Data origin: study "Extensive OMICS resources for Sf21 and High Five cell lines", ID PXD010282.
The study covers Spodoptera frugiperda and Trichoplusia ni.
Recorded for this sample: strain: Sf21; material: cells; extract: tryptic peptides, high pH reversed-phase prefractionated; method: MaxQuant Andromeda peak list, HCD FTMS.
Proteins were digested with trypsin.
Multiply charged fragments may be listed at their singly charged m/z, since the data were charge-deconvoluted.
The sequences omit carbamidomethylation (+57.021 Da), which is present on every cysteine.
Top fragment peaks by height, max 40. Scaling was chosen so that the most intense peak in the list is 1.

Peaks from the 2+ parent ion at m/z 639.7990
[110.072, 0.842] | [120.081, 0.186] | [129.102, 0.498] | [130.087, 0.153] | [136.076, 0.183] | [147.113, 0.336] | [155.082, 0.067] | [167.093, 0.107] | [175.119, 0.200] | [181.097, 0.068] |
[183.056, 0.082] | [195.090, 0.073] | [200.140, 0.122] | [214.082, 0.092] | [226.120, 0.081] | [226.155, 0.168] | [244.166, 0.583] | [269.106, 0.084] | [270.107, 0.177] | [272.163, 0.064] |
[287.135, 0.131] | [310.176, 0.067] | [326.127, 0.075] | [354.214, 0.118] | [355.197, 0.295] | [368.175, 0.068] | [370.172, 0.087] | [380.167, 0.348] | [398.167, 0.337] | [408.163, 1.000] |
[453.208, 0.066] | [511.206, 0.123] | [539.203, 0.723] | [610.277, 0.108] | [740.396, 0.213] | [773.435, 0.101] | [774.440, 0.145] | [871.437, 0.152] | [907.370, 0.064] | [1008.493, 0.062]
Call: (fo)-NAGHMVPGDQPK
Match confidence: 90%
Close rivals: n/a
Formula: C53H83N17O18S; Precursor error: +0.9 ppm; Explained intensity: 79%; Backbone bonds with an ion: 7 of 11; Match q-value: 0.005; Neutral mass: 1277.583 Da
Peak labels:
b4	408.16
Imm-H	110.07
b5	539.20
y2	244.17
y1-H2O	129.10
a4	380.17
internal PGDQ	398.17
y1	147.11
y3-NH3	355.20
y7	740.40
internal PGD	270.11
y2-H2O	226.16
y1-NH3	130.09
y8	871.44
a5	511.21
y3-H2O	354.21
b2	214.08
internal HM	269.11
internal QP	226.12
internal GHM	326.13
internal HMV	368.18
internal PG	155.08
b9	907.37
y9	1008.49